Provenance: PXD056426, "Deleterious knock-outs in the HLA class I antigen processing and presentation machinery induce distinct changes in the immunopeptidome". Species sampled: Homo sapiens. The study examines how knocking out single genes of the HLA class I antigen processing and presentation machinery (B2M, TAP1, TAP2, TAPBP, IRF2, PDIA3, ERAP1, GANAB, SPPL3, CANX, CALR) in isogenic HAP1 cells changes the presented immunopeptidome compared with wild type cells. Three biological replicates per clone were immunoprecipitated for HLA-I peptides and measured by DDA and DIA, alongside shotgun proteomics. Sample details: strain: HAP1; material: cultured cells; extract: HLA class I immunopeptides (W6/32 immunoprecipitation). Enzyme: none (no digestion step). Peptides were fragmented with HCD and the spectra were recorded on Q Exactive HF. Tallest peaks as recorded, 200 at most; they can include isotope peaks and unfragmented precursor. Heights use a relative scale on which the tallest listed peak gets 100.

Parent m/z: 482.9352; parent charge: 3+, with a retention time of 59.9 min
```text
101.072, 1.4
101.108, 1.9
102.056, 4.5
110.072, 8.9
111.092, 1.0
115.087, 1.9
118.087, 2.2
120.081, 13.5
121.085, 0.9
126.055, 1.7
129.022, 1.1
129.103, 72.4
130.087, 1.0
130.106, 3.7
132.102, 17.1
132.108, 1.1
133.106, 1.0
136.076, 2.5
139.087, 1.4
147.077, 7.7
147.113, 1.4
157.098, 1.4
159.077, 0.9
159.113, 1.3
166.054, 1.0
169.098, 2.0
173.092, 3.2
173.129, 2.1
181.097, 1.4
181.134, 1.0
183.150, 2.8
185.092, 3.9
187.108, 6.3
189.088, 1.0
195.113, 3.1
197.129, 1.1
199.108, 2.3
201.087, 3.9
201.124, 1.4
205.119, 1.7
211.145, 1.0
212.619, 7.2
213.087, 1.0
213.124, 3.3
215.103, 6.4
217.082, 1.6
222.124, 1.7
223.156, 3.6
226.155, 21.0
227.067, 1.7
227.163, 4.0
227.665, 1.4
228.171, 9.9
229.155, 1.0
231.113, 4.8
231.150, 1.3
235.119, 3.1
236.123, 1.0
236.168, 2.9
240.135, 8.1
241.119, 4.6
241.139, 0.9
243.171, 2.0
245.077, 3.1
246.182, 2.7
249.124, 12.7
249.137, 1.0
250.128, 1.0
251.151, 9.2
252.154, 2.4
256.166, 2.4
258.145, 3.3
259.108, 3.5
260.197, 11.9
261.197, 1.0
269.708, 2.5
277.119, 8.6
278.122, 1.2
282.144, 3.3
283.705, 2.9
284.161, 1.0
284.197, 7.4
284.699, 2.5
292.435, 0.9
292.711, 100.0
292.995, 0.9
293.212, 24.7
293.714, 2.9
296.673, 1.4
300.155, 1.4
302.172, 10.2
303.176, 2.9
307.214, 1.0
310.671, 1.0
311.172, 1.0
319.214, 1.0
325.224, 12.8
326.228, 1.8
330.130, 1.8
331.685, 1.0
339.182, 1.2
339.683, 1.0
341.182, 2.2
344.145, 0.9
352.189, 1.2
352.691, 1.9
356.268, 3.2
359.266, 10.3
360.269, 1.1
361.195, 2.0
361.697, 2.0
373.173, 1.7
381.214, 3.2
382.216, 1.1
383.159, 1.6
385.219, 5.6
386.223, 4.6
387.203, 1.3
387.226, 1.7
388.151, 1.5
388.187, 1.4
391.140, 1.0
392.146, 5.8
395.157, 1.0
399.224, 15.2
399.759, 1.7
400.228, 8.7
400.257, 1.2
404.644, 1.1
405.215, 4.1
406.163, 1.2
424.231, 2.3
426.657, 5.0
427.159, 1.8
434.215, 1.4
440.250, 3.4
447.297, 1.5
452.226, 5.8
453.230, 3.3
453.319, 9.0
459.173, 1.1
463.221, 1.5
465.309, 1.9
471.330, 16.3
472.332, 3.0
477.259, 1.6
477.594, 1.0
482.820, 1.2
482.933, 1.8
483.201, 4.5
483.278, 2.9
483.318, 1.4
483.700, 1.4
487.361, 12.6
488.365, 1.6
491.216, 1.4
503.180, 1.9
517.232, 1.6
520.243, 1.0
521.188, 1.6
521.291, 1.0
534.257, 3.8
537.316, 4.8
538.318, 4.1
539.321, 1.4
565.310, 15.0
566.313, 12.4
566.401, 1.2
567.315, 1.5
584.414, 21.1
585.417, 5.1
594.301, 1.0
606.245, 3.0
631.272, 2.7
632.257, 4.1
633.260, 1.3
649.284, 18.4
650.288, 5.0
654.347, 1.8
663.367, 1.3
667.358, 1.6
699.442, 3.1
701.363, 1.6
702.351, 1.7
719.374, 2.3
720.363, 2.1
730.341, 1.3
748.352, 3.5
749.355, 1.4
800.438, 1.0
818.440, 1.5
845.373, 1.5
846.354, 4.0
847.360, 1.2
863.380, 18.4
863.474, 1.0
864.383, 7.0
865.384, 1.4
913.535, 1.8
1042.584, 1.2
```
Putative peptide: KEFEDVDPKVKL - 99%
PTMs: none
Elemental formula: C66H107N15O21
Error: +5.0 ppm
Intensity explained: 55%
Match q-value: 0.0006
Stretches of unproven order: K1-E2
Assignments:
| m/z | ion |
|---|---|
| 132.10 | y_1 +L |
| 260.20 | y_2 +K |
| 359.27 | y_3 +V |
| 487.36 | y_4 +K |
| 584.41 | y_5 +P |
| 292.71 | y_5^2 |
| 699.44 | y_6 +D |
| 399.76 | y_7^2 +V |
| 913.54 | y_8 +D |
| 1042.58 | y_9 +E |
| 258.15 | b_2 +KE |
| 405.22 | b_3 +F |
| 534.26 | b_4 +E |
| 649.28 | b_5 +D |
| 748.35 | b_6 +V |
| 863.38 | b_7 +D |
| 594.30 | b_10^2 +PKV |
| 243.17 | y_2-17 |
| 284.20 | y_5-17^2 |
| 240.14 | b_2-18 |
| 241.12 | b_2-17 |
| 387.20 | b_3-18 |
| 388.19 | b_3-17 |
| 517.23 | b_4-17 |
| 631.27 | b_5-18 |
| 632.26 | b_5-17 |
| 730.34 | b_6-18 |
| 845.37 | b_7-18 |
| 846.35 | b_7-17 |
| 101.11 | a_1 |
| 477.26 | parent-17^3 |
| 482.93 | parent^3 |
| 185.09 | internal-DP-28 |
| 187.11 | internal-DV-28 |
| 213.09 | internal-DP |
| 215.10 | internal-DV |
| 217.08 | internal-ED-28 |
| 226.16 | internal-PK |
| 227.07 | internal-ED-18 |
| 228.17 | internal-KV |
| 245.08 | internal-ED |
| 249.12 | internal-EF-28 |
| 259.11 | internal-EF-18 |
| 277.12 | internal-EF |
| 325.22 | internal-PKV |
| 330.13 | internal-DVD |
| 341.18 | internal-DPK |
| 344.15 | internal-EDV |
| 356.27 | internal-KVK |
| 388.15 | internal-EFE-18 |
| 392.15 | internal-FED |
| 406.16 | internal-EFE |
| 440.25 | internal-VDPK |
| 453.32 | internal-PKVK |
| 459.17 | internal-EDVD |
| 491.22 | internal-FEDV |
| 521.19 | internal-EFED |
| 102.06 | imm. E |
| 120.08 | imm. F |
| 121.09 | imm. F iso1 |
| 133.11 | y_1 iso1 |
| 241.14 | b_2-18 iso1 |
| 250.13 | internal-EF-28 iso1 |
| 278.12 | internal-EF iso1 |
| 284.70 | y_5-17^2 iso1 |
| 293.21 | y_5^2 iso1 |
| 293.71 | y_5^2 iso2 |
| 326.23 | internal-PKV iso1 |
| 360.27 | y_3 iso1 |
| 400.26 | y_7^2 iso1 |
| 477.59 | parent-17^3 iso1 |
| 488.37 | y_4 iso1 |
| 585.42 | y_5 iso1 |
| 633.26 | b_5-17 iso1 |
| 650.29 | b_5 iso1 |
| 749.36 | b_6 iso1 |
| 847.36 | b_7-17 iso1 |
| 864.38 | b_7 iso1 |
| 865.38 | b_7 iso2 |